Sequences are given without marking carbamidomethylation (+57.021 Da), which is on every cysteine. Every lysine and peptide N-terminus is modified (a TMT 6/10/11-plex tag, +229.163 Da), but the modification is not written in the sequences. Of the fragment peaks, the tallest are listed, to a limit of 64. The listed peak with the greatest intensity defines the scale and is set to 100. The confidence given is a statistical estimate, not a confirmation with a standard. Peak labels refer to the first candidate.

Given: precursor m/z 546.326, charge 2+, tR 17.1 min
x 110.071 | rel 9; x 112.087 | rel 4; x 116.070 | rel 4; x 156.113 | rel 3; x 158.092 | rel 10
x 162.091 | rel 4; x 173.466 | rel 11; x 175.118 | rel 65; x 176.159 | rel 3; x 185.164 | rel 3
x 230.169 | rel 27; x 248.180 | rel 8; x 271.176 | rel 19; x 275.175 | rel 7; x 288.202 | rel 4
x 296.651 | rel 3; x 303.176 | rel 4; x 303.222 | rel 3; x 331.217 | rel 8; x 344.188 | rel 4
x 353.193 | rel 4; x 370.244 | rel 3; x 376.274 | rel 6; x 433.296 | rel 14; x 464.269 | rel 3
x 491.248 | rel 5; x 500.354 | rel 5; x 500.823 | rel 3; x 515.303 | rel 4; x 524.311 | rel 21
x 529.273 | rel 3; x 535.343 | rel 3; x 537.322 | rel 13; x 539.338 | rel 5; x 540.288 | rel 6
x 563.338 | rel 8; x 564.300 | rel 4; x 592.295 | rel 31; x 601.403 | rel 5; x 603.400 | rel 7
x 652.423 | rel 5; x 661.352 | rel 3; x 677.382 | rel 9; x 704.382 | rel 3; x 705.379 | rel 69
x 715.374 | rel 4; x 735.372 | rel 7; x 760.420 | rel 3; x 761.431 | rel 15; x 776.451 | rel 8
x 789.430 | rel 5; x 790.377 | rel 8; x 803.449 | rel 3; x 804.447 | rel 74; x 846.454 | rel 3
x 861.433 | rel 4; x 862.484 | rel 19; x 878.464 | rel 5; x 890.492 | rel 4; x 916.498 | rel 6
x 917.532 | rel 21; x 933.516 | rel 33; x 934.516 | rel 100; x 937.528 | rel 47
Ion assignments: 112.087 (Imm-R-NH3), 158.092 (y1-NH3), 175.118 (y1), 230.169 (cleaved tag), 271.176 (y2-NH3), 288.202 (y2), 303.222 (a1), 331.217 (b1), 370.244 (y3-NH3), 491.248 (b2), 500.354 (y4), 537.322 (p-H2O++), 564.300 (a3), 592.295 (b3), 601.403 (y5), 677.382 (a4), 705.379 (b4), 761.431 (y6), 776.451 (a5), 804.447 (b5), 917.532 (b6)
Top candidate: TCTLVLR, 99%
Modified residues: only the fixed ones; Formula: C44[13C]4H87N12[15N]O13S; Theoretical neutral mass: 1090.6372 Da; Backbone bonds with an ion: 6 of 6; Precursor neutral mass: 1090.637 Da; Residues whose order the peaks leave open: none

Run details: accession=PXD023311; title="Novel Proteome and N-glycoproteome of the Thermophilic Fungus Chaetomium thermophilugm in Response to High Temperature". organism=Thermochaetoides thermophila. Experimental condition: strain: CGMCC 3.17990; material: mycelium; medium: CCM medium; time: 3 days growth; temperature: 30, 50 and 55 °C mixed in one TMT set; fraction: 6. Peptides were produced with trypsin as the protease. Acquired on Q Exactive Plus with HCD.